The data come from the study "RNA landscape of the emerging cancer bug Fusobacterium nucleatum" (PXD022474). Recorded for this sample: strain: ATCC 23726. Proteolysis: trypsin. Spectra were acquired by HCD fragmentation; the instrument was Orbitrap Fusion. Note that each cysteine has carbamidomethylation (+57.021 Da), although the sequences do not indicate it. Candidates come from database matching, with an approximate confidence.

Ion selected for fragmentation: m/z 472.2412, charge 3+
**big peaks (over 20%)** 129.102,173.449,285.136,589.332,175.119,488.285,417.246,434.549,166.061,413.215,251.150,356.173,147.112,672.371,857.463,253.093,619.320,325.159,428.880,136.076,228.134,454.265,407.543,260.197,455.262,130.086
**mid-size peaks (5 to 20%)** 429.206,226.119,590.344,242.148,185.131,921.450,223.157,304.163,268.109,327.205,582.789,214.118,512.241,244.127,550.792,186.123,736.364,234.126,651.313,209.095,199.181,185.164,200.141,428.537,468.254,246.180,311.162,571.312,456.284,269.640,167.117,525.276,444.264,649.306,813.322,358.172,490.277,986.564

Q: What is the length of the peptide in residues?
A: 12 residues.

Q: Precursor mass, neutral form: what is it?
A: 1413.702 Da, found by subtracting 1.00728 from the m/z and multiplying the difference by 3.

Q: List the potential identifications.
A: IHDKGQM[Oxidation]TALER
Match probability: 0.99

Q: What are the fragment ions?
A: 175.119 y1 | 304.163 y2 | 417.246 y3 | 488.285 y4 | 589.332 y5 | 736.364 y6 | 921.450 y8 | 525.276 y9²⁺ | 582.789 y10²⁺ | 651.313 y11²⁺ | 434.549 y11³⁺ | 251.150 b2 | 672.371 y6-CH4SO | 550.792 y10-CH4SO²⁺ | 619.320 y11-CH4SO²⁺ | 223.157 a2